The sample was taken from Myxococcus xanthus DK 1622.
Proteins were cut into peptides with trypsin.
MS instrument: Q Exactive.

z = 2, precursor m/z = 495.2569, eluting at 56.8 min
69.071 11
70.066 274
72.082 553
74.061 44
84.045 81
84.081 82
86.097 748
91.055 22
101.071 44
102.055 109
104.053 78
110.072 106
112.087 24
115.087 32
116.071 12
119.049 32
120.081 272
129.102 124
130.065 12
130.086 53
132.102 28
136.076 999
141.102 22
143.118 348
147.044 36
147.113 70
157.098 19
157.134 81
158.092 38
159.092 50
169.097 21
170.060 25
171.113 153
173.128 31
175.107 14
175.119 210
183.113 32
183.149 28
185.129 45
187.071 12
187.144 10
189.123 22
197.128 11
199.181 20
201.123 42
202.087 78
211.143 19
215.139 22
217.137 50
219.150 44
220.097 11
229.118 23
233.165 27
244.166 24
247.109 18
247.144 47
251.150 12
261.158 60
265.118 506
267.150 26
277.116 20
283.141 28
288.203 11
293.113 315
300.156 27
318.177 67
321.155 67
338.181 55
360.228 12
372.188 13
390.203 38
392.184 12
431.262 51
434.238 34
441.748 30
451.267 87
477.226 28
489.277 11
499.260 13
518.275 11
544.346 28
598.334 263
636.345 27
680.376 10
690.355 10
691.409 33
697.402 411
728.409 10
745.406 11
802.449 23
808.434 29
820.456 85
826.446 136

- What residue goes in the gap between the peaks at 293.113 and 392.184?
  Here the gap is 99.071, a match for valine (V) with its residue mass of 99.068.

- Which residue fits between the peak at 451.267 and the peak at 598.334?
  Between the peaks lies a gap of 147.067, matching phenylalanine (F), for which the residue mass is 147.068.

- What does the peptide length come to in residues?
  Number of residues: 7.

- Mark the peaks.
  175.12 (y1+ +R) | 338.18 (y2+ +Y) | 451.27 (y3+ +L) | 598.33 (y4+ +F) | 697.40 (y5+ +V) | 826.45 (y6+ +E) | 293.11 (b2+ +YE) | 392.18 (b3+ +V) | 158.09 (y1-NH3+) | 321.16 (y2-NH3+) | 434.24 (y3-NH3+) | 680.38 (y5-NH3+) | 808.43 (y6-H2O+) | 265.12 (a2+) | 201.12 (internal EV-CO) | 219.15 (internal VF-CO) | 229.12 (internal EV) | 247.14 (internal VF) | 360.23 (internal VFL) | 72.08 (immonium V) | 84.05 (immonium E-H2O) | 86.10 (immonium L/I) | 102.06 (immonium E) | 112.09 (immonium R-NH3) | 120.08 (immonium F) | 136.08 (immonium Y)

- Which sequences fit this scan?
  YEVFLYR (0.99)
Apparently also in the isolation window: AVEFLLGNK (2+, m/z 495.78): 147.11 (y1+) | 171.11 (b2+) | 261.16 (y2+) | 300.16 (b3+) | 318.18 (y3+) | 431.26 (y4+) | 544.35 (y5+) | 691.41 (y6+) | 820.46 (y7+)